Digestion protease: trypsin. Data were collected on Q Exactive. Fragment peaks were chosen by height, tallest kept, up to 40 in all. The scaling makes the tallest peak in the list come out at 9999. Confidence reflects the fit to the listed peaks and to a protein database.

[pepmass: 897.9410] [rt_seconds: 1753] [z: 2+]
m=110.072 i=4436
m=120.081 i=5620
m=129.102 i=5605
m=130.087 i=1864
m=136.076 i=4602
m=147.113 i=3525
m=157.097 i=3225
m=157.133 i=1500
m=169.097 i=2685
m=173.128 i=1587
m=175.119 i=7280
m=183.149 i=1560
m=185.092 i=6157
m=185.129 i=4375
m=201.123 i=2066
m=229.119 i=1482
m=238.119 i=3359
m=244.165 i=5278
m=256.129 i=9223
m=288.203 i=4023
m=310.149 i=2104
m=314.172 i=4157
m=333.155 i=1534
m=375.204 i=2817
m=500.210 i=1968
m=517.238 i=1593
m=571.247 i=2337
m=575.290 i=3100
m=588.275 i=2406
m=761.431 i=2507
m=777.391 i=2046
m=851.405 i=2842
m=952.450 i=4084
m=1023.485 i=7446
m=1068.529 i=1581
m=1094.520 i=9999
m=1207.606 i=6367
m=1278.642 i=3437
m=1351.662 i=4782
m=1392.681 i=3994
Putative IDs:
  SPAFNALAATFESQNAR, probability 0.99
Mods: none
Formula: C78H119N23O26
Calculated monoisotopic mass: 1793.8697 Da
Mass error: -1.2 ppm
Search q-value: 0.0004
Precursor neutral mass: 1793.867 Da
Order not fixed by the main ion series: S1-P2, F11-E12, S13-A16
Assigned peaks: 120.081 = immonium F; 157.097 = a2; 157.133 = int(AL-CO); 169.097 = int(PA); 175.119 = y1; 185.092 = b2; 185.129 = int(AL); 238.119 = b3-H2O; 256.129 = b3; 333.155 = int(AFN); 500.210 = b5-NH3; 517.238 = b5; 571.247 = b6-NH3; 575.290 = y5; 588.275 = b6; 851.405 = y7; 952.450 = y8; 1023.485 = y9; 1094.520 = y10; 1207.606 = y11; 1278.642 = y12; 1392.681 = y13